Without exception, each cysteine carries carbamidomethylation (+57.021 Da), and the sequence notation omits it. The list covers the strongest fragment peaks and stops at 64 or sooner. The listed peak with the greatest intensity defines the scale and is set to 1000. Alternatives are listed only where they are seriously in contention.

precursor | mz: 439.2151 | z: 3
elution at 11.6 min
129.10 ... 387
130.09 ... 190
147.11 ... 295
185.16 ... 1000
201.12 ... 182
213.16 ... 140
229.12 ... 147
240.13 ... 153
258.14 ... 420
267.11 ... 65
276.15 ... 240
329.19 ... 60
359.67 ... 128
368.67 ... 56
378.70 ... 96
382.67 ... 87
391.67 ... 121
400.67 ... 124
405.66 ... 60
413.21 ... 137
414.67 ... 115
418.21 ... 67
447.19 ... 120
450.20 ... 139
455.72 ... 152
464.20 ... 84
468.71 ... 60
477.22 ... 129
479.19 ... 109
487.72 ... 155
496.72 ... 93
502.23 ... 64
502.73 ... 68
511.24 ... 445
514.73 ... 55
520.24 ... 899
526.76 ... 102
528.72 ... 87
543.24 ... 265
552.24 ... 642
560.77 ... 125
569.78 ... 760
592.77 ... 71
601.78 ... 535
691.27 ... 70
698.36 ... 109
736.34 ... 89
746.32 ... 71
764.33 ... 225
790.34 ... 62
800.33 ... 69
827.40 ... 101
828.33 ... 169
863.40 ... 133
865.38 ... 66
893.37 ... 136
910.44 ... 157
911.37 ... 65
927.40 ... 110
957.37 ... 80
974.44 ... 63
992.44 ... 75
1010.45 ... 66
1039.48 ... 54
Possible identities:
#1 LVEM(ox)EREHEK, very high
Mods: oxidation on M4; Formula: C54H90N16O20S; Error: -0.3 ppm; Intensity explained: 59%; Backbone bonds with an ion: 8 of 9
Explained peaks: 129.10 [y1-H2O+], 130.09 [y1-NH3+], 147.11 [y1+], 185.16 [a2+], 213.16 [b2+], 258.14 [y2-H2O+], 276.15 [y2+], 413.21 [y3+], 455.72 [y7-CH4SO++], 487.72 [y7++], 520.24 [y8-CH4SO++], 543.24 [y8-H2O++], 552.24 [y8++], 569.78 [y9-CH4SO++], 592.77 [y9-H2O++], 601.78 [y9++], 698.36 [y5+], 827.40 [y6+], 910.44 [y7-CH4SO+], 974.44 [y7+], 1039.48 [y8-CH4SO+]

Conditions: The sample analysed here came from Homo sapiens. Experimental condition: clinical group: histologically normal; time: fetal; material: gut; extract: basic reversed-phase peptide fractionation; method: basic reversed-phase fractionation, LTQ Orbitrap Elite; fraction: 18. Digestion: trypsin. Fragmentation used: HCD.